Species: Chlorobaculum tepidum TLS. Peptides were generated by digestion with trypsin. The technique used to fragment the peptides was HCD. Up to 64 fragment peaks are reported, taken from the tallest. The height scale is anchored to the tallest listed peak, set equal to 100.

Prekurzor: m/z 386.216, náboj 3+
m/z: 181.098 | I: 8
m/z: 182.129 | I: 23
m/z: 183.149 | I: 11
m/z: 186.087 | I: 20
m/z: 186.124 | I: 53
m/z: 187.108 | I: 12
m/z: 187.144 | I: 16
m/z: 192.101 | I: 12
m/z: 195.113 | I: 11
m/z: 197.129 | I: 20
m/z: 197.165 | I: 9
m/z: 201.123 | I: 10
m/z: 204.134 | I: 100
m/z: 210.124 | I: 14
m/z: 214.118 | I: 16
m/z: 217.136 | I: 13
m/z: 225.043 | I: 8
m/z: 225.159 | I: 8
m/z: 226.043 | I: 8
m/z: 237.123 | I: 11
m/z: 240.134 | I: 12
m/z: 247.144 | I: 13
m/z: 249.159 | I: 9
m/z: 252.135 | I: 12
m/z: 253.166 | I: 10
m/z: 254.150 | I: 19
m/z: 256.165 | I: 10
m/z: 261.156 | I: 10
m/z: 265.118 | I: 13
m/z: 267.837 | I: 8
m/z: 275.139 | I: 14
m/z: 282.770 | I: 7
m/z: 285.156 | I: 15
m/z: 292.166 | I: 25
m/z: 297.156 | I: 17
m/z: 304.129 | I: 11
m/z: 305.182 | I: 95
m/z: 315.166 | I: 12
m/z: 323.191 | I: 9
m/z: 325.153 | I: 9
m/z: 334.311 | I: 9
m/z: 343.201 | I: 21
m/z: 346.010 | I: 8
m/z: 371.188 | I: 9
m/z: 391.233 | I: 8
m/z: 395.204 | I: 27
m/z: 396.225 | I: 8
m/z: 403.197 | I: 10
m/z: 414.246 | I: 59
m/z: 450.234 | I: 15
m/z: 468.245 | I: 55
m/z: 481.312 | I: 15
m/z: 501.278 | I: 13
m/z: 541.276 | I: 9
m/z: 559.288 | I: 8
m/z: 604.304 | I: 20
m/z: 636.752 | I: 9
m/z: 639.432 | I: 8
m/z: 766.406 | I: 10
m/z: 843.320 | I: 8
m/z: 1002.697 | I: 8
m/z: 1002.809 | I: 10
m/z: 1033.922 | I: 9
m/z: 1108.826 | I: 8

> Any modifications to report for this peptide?
No modification to report.

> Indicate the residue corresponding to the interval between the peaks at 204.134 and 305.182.
A residue mass of 101.048, that of threonine (T), matches the observed gap of 101.048.

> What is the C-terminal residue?
That is lysine (K).

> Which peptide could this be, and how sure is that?
YKVGQIYTGK (99%)

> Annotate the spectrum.
204.134: y2, 305.182: y3, 468.245: y4, 766.406: y7, 292.166: b2, 391.233: b3, 186.124: y2-H2O, 187.108: y2-NH3, 450.234: y4-H2O, 275.139: b2-NH3, 559.288: b5-NH3, 285.156: internal VGQ